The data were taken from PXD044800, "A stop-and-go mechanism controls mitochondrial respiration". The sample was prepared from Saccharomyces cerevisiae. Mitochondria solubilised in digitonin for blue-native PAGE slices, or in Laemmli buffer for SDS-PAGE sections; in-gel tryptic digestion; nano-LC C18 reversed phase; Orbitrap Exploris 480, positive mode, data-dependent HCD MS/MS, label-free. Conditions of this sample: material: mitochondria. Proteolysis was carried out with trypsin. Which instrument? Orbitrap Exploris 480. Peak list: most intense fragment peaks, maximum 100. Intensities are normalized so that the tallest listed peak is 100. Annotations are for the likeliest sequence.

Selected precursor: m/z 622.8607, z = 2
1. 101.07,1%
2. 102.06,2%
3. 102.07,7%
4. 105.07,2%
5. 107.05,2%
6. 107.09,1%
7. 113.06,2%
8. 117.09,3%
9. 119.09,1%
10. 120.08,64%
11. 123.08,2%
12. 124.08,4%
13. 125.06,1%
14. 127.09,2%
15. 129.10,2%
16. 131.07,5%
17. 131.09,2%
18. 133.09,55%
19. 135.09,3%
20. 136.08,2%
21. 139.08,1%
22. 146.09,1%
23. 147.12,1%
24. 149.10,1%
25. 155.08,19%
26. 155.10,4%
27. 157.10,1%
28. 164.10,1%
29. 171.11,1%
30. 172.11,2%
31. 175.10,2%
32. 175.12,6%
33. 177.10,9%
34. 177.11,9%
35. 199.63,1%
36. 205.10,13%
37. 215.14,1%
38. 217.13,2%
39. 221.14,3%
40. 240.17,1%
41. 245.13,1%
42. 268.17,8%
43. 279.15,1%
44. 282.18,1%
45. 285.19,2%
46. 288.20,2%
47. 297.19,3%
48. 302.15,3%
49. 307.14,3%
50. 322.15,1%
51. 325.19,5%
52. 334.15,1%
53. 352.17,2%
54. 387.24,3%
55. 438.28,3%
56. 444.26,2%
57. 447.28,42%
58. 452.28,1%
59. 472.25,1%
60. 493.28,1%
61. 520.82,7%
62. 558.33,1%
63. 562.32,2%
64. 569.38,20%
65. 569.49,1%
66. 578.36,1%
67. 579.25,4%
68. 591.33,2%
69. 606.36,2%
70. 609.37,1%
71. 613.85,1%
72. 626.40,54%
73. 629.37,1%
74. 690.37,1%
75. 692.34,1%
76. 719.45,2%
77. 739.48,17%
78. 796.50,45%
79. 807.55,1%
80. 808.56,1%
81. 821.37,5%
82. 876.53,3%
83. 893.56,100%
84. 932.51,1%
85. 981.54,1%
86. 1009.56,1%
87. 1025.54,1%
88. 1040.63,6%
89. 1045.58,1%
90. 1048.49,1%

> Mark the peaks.
y1 at 175.12, y2 at 288.20, y5 at 569.38, y6 at 626.40, y7 at 739.48, y8 at 796.50, y9 at 893.56, y9++ at 447.28, y10 at 1040.63, y10++ at 520.82, b2 at 205.10, b3 at 352.17, y6-NH3 at 609.37, y9-NH3 at 876.53, b3-H2O at 334.15, a2 at 177.10, internal PG-CO at 127.09, internal PG at 155.08, internal GL at 171.11, internal FP-CO at 217.13, internal FP at 245.13, internal PGL at 268.17, internal PAL at 282.18, internal FPG at 302.15, internal PGLG at 325.19, internal PGLGPA at 493.28, immonium F at 120.08

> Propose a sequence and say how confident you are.
GFFPGLGPALLR
Chance of being right: 0.99

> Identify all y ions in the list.
y1, y2, y5, y6, y7, y8, y9 and y10.

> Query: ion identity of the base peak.
The ion y9 accounts for m/z 893.56: the last 9 residues (PGLGPALLR), charge 1+.

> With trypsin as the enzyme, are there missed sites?
Count: 0.

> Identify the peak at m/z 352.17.
m/z 352.17: b3, the first 3 residues (GFF), charge 1+.